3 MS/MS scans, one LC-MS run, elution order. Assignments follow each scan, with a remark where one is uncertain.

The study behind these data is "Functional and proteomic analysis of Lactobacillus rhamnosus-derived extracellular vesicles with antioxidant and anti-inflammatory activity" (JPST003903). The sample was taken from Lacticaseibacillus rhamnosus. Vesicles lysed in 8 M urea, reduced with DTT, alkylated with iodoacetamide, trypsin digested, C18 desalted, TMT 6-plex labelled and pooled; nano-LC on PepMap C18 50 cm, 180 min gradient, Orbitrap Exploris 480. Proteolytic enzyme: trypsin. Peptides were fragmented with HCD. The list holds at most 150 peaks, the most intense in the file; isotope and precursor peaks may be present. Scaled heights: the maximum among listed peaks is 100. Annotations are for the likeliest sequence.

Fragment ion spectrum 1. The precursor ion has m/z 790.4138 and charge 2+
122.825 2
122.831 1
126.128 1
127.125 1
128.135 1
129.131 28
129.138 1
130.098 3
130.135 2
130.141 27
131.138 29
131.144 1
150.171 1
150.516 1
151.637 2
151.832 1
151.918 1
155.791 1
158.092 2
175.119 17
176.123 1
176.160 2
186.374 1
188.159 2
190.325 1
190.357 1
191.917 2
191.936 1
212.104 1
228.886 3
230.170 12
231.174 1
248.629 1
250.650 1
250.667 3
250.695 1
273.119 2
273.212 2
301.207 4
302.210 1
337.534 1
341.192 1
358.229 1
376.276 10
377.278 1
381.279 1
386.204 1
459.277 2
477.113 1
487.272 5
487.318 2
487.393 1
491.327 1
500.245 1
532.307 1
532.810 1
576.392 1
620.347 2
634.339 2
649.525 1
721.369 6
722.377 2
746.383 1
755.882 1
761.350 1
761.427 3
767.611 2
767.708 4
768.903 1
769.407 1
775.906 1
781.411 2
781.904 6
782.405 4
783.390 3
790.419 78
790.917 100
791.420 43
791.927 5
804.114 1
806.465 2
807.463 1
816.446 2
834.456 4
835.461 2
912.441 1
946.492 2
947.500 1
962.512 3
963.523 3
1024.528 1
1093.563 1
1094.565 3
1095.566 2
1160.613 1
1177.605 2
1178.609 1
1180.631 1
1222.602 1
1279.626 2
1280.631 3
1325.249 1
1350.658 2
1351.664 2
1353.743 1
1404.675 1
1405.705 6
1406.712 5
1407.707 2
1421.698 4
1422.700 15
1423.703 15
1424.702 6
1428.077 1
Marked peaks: y1 = 175.119 | y6 = 746.383 | y8 = 946.492 | y9 = 1093.563 | y10 = 1222.602 | y11 = 1279.626 | b1 = 301.207 | b2 = 358.229 | b3 = 487.272 | b4 = 634.339 | b5 = 721.369 | b6 = 834.456 | b7 = 962.512 | b9 = 1177.605 | b11 = 1405.705 | y1-NH3 = 158.092 | y2-NH3 = 273.119 | y3-NH3 = 386.204 | y4-NH3 = 500.245 | b6-H2O = 816.446 | a1 = 273.212 | a3 = 459.277 | a6 = 806.465 | precursor-H2O^2+ = 781.411 | precursor-NH3^2+ = 781.904 | precursor^2+ = 790.419 | tag ion = 230.170 | reporter = 126.128 | reporter = 127.125 | reporter = 128.135 | reporter = 129.131 | reporter = 129.138 | reporter = 130.135 | reporter = 130.141 | reporter = 131.138 | reporter = 131.144 | y1 iso1 = 176.123 | tag ion iso1 = 231.174 | b1 iso1 = 302.210 | b5 iso1 = 722.377 | precursor-NH3^2+ iso1 = 782.405 | precursor^2+ iso1 = 790.917 | precursor^2+ iso2 = 791.420 | precursor^2+ iso3 = 791.927 | a6 iso1 = 807.463 | b6 iso1 = 835.461 | y8 iso1 = 947.500 | b7 iso1 = 963.523 | b9 iso1 = 1178.609 | y11 iso1 = 1280.631 | b11 iso1 = 1406.712 | b11 iso2 = 1407.707
Likeliest peptide: [+229.1629]-AGEFSIQTNLDR
Estimated probability: 0.90
Precursor mass error: -4.7 ppm
Bonds covered: 9 of 11
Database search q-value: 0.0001

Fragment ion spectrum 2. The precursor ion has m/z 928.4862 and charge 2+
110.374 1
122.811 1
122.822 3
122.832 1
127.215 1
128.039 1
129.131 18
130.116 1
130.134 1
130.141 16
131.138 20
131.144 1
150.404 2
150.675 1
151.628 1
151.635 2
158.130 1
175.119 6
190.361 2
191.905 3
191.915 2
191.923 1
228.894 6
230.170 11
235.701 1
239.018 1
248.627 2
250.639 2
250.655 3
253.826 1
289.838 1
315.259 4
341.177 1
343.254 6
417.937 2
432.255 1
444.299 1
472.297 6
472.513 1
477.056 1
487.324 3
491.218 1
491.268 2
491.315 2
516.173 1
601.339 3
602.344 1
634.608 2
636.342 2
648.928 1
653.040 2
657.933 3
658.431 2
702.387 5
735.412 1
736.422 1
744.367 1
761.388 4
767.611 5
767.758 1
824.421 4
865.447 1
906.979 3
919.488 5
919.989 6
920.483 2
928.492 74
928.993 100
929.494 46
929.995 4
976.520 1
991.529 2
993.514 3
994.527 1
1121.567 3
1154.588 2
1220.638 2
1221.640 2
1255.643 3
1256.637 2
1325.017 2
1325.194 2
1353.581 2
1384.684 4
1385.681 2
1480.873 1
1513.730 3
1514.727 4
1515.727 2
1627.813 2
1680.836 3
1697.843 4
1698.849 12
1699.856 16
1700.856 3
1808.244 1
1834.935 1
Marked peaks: y1 = 175.119 | y4 = 432.255 | y6 = 636.342 | y7 = 735.412 | y9 = 991.529 | y10 = 1154.588 | y11 = 1255.643 | y12 = 1384.684 | y13 = 1513.730 | b1 = 343.254 | b2 = 472.297 | b3 = 601.339 | b4 = 702.387 | b5 = 865.447 | b6 = 993.514 | b7 = 1121.567 | b8 = 1220.638 | a1 = 315.259 | a2 = 444.299 | precursor-H2O^2+ = 919.488 | precursor-NH3^2+ = 919.989 | precursor^2+ = 928.492 | tag ion = 230.170 | reporter = 129.131 | reporter = 130.134 | reporter = 130.141 | reporter = 131.138 | reporter = 131.144 | b3 iso1 = 602.344 | y7 iso1 = 736.422 | precursor-NH3^2+ iso1 = 920.483 | precursor^2+ iso1 = 928.993 | precursor^2+ iso2 = 929.494 | precursor^2+ iso3 = 929.995 | b8 iso1 = 1221.640 | y11 iso1 = 1256.637 | y12 iso1 = 1385.681 | y13 iso1 = 1514.727 | y13 iso2 = 1515.727
Likeliest peptide: [+229.1629]-LEETYQQVGFSGLR
Estimated probability: 0.90
Precursor mass error: -5.4 ppm
Bonds covered: 10 of 13
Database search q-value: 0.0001

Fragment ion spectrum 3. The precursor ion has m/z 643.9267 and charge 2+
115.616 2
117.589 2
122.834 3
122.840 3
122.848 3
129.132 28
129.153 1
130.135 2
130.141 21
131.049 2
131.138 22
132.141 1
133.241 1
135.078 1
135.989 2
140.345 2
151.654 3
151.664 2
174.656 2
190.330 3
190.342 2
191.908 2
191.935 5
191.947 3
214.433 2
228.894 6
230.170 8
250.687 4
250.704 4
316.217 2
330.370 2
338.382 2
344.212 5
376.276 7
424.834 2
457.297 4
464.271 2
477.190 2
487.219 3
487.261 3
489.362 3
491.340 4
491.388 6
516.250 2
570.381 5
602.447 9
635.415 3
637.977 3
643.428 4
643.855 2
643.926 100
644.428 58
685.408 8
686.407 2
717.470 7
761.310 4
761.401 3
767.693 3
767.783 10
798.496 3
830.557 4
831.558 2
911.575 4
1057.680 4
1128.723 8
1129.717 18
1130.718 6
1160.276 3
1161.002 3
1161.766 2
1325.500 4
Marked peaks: y1 = 376.276 | y2 = 489.362 | y3 = 602.447 | y4 = 717.470 | y5 = 830.557 | b1 = 344.212 | b2 = 457.297 | b3 = 570.381 | b4 = 685.408 | b5 = 798.496 | b6 = 911.575 | a1 = 316.217 | precursor-NH3^2+ = 635.415 | precursor^2+ = 643.926 | tag ion = 230.170 | reporter = 129.132 | reporter = 130.135 | reporter = 130.141 | reporter = 131.138 | reporter iso1 = 132.141 | precursor^2+ iso1 = 644.428 | b4 iso1 = 686.407 | y5 iso1 = 831.558
Likeliest peptide: [+229.1629]-NLLDLLK[+229.1629]
Estimated probability: 0.65
Lower-ranked matches: [+229.1629]-NLIDILK[+229.1629] (prob. 0.35)